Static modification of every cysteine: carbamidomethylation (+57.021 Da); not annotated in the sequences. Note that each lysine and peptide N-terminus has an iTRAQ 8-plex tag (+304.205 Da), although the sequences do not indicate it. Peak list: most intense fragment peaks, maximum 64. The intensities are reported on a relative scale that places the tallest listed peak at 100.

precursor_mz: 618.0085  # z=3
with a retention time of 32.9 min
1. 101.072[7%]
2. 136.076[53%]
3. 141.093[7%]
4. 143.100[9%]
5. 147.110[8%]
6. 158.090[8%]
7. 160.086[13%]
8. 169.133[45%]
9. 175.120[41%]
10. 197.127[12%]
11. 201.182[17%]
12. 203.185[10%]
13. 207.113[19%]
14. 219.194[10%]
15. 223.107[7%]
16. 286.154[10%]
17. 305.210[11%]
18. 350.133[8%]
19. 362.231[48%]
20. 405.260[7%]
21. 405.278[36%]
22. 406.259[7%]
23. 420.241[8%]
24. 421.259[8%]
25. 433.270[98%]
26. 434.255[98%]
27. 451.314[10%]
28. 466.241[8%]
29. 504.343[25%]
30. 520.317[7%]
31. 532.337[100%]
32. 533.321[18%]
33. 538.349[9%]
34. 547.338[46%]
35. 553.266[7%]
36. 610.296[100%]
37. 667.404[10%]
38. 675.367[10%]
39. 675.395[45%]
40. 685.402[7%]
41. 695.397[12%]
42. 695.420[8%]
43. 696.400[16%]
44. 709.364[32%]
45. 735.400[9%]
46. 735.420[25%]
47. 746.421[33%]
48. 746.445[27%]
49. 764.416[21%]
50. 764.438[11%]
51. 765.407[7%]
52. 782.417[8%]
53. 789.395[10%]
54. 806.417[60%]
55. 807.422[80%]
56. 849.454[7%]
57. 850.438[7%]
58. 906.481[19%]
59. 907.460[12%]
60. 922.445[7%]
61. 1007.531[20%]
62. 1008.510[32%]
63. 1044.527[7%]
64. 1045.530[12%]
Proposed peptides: {"EIQAVTGNSQVFVR": "99%"}
Mods: only the fixed ones
Elemental formula: C74[13C]7H134N23[15N]O25
Precursor mass error: -6.5 ppm
Bond coverage: 11 of 13
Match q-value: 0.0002
Taxon: Mus musculus
Precursor neutral mass: 1851.004 Da
Residues the ladder does not order: S9-Q10, F12-V13
Assigned peaks:
1. 101.072[7%] [imm. Q]
2. 136.076[53%] [unknown]
3. 141.093[7%] [unknown]
4. 143.100[9%] [unknown]
5. 147.110[8%] [unknown]
6. 158.090[8%] [y1-NH3]
7. 160.086[13%] [unknown]
8. 169.133[45%] [unknown]
9. 175.120[41%] [y1]
10. 197.127[12%] [unknown]
11. 201.182[17%] [unknown]
12. 203.185[10%] [unknown]
13. 207.113[19%] [unknown]
14. 219.194[10%] [unknown]
15. 223.107[7%] [unknown]
16. 286.154[10%] [unknown]
17. 305.210[11%] [unknown]
18. 350.133[8%] [unknown]
19. 362.231[48%] [unknown]
20. 405.260[7%] [unknown]
21. 405.278[36%] [unknown]
22. 406.259[7%] [a1]
23. 420.241[8%] [unknown]
24. 421.259[8%] [y3]
25. 433.270[98%] [unknown]
26. 434.255[98%] [b1]
27. 451.314[10%] [unknown]
28. 466.241[8%] [unknown]
29. 504.343[25%] [unknown]
30. 520.317[7%] [y4]
31. 532.337[100%] [unknown]
32. 533.321[18%] [unknown]
33. 538.349[9%] [unknown]
34. 547.338[46%] [b2]
35. 553.266[7%] [unknown]
36. 610.296[100%] [unknown]
37. 667.404[10%] [unknown]
38. 675.367[10%] [unknown]
39. 675.395[45%] [b3]
40. 685.402[7%] [unknown]
41. 695.397[12%] [unknown]
42. 695.420[8%] [unknown]
43. 696.400[16%] [unknown]
44. 709.364[32%] [unknown]
45. 735.400[9%] [unknown]
46. 735.420[25%] [y6]
47. 746.421[33%] [unknown]
48. 746.445[27%] [b4]
49. 764.416[21%] [unknown]
50. 764.438[11%] [unknown]
51. 765.407[7%] [unknown]
52. 782.417[8%] [unknown]
53. 789.395[10%] [unknown]
54. 806.417[60%] [unknown]
55. 807.422[80%] [unknown]
56. 849.454[7%] [y7]
57. 850.438[7%] [unknown]
58. 906.481[19%] [y8]
59. 907.460[12%] [unknown]
60. 922.445[7%] [unknown]
61. 1007.531[20%] [y9]
62. 1008.510[32%] [unknown]
63. 1044.527[7%] [unknown]
64. 1045.530[12%] [unknown]

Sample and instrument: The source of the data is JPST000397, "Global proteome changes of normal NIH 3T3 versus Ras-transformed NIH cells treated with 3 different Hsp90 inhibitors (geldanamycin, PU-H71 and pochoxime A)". In terms of species, the sample is from Mus musculus. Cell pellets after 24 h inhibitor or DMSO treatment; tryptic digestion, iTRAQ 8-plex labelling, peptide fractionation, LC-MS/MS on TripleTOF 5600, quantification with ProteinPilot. Sample details: material: cultured fibroblast cells; time: 24 h treatment; medium: DMEM with 10% fetal bovine serum; mixed in run: normal NIH-3T3 and Ras-transformed NIH-3T3 cells treated with vehicle (DMSO), geldanamycin, PU-H71 or pochoxime A. The protease used was trypsin. Source instrument: TripleTOF 5600.